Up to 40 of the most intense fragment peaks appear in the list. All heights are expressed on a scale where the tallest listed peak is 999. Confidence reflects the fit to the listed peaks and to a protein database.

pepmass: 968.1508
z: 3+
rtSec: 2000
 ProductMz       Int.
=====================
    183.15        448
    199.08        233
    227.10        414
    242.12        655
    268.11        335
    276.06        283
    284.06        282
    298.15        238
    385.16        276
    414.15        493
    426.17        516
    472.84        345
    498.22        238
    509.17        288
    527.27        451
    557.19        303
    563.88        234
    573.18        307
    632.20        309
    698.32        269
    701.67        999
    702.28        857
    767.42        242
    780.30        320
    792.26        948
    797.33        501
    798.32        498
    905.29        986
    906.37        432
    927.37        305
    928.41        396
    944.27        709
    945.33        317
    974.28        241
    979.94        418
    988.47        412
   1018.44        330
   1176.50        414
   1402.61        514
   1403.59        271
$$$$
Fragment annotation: y(2) (276.06), y(5) (632.20), y(6) (792.26), y(7) (905.29), y(8) (1018.44), y(10) (1176.50), y(12) (1402.61), y(13)²⁺ (767.42), y(17)²⁺ (979.94), b(4) (414.15), b(5) (527.27), b(7) (698.32), b(8) (797.33), b(9) (944.27), b(3)-H2O (268.11), b(5)-H2O (509.17), b(8)-NH3 (780.30), b(9)-NH3 (927.37), y(7) iso1 (906.37), b(9) iso1 (945.33), y(12) iso1 (1403.59)
Top candidate: ATLQIGNVM(ox)PLSQMPEGTIIC(cam)NLEEK, 95%
Mods: oxidation on M9 and carbamidomethylation on C21; Elemental formula: C123H208N32O42S3; Calculated mass: 2901.4286 Da; Explained intensity: 54%

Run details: The study covers Drosophila melanogaster and Homo sapiens. Protease for the digest: trypsin. What were the spectra measured on? Orbitrap Fusion. Fragment masses are of low resolution, good to about 0.5 m/z.